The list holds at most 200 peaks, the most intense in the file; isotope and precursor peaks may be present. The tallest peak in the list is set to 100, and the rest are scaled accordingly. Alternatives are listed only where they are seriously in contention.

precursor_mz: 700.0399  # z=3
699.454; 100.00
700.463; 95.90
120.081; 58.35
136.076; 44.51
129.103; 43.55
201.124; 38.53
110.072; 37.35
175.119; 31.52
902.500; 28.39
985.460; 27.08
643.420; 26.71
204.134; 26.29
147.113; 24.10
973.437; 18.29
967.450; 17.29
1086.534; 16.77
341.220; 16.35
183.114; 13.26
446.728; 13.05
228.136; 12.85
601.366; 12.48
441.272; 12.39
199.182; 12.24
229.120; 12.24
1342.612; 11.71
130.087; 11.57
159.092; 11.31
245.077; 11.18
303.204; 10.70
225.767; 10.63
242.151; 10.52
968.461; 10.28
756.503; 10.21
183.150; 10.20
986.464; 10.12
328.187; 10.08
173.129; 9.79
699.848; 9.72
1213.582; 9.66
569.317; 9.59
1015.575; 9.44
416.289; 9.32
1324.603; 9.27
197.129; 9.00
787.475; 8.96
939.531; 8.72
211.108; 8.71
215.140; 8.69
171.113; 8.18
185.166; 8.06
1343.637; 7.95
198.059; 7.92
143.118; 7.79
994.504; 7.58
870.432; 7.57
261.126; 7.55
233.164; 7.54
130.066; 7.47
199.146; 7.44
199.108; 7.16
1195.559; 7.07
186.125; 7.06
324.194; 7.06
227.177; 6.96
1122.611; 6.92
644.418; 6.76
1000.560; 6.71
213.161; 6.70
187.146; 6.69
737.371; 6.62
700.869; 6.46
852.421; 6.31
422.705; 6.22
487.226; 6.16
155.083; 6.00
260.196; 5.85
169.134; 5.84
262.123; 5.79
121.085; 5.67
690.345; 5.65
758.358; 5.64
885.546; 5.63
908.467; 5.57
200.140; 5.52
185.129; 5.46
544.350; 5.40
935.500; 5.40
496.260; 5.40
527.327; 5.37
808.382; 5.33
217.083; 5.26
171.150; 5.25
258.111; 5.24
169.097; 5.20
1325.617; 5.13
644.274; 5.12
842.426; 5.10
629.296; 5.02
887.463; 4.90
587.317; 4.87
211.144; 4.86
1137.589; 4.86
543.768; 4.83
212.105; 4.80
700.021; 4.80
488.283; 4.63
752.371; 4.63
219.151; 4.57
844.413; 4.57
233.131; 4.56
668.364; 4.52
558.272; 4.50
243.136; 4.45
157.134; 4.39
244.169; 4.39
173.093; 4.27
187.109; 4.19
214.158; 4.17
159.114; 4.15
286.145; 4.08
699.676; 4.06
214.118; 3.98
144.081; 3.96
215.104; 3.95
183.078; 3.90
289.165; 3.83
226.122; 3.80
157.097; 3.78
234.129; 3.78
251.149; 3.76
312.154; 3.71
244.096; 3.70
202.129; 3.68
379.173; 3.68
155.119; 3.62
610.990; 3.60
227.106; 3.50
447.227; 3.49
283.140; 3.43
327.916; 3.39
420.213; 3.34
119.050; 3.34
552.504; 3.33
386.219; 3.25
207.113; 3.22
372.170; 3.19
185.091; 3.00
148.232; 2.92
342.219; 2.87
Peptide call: EVLQREDDLN(+0.98)EIVQLVGK (0.99)
Modified residues: deamidation on N10; Molecular formula: C90H152N24O33; Monoisotopic mass: 2097.0954 Da; Matched intensity: 28%; Measured neutral mass: 2097.098 Da; Residues the ladder does not order: E1-V2, L3-D7
Assignments: 147.113 = y1+, 204.134 = y2+, 303.204 = y3+, 416.289 = y4+, 544.350 = y5+, 643.420 = y6+, 756.503 = y7+, 885.546 = y8+, 1000.560 = y9+, 935.500 = y16++, 229.120 = b2+, 870.432 = b7+, 985.460 = b8+, 1213.582 = b10+, 1342.612 = b11+, 129.103 = y1-H2O+, 130.087 = y1-NH3+, 186.125 = y2-H2O+, 187.109 = y2-NH3+, 527.327 = y5-NH3+, 211.108 = b2-H2O+, 324.194 = b3-H2O+, 852.421 = b7-H2O+, 967.450 = b8-H2O+, 1195.559 = b10-H2O+, 1324.603 = b11-H2O+, 201.124 = a2+, 341.220 = internal VLQ, 202.129 = a2+ 13C, 342.219 = internal VLQ 13C, 644.418 = y6+ 13C, 968.461 = b8-H2O+ 13C, 986.464 = b8+ 13C, 1325.617 = b11-H2O+ 13C

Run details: The biological material was derived from Triticum aestivum. Experimental condition: material: protoplasts; genotype: transient expression of TaSGT1-GFP; treatment: bait TaSGT1-GFP; time: 16 h after transfection; extract: immunoprecipitation eluate. Proteolysis: trypsin. Peptide fragmentation: HCD.